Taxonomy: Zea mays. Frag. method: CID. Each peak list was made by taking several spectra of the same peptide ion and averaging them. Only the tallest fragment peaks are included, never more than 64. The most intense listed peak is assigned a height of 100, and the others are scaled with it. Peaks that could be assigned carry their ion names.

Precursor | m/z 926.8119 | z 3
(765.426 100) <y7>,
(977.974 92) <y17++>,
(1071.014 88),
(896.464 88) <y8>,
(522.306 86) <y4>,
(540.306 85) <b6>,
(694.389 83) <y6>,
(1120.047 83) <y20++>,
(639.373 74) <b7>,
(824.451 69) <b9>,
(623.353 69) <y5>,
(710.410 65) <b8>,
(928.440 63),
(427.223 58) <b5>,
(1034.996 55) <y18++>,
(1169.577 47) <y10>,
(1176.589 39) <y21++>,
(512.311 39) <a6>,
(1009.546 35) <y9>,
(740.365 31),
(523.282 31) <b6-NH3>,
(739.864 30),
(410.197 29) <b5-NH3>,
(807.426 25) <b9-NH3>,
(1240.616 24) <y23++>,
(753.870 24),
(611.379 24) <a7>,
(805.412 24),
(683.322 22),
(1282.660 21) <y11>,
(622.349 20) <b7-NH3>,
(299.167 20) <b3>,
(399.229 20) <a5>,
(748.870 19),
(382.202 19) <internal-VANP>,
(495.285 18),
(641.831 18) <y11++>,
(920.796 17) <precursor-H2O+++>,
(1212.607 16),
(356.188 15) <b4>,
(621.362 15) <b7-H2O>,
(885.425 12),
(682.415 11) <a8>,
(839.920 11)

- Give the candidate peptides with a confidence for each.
  LGQGAIVANPNC[+57.0215]STIIC[+57.0215]LMAATPLHR
Assignment confidence: 99%

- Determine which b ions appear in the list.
  b3, b4, b5, b6, b7, b8 and b9.

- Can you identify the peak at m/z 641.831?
  What appears at m/z 641.831 is y11++, namely the last 11 residues (ICLMAATPLHR), charge 2+.

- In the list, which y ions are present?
  y4, y5, y6, y7, y8, y9, y10, y11, y17, y18, y20, y21 and y23.

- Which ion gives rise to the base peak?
  The ion y7 gives the peak at m/z 765.426; it corresponds to the last 7 residues (AATPLHR), charge 1+.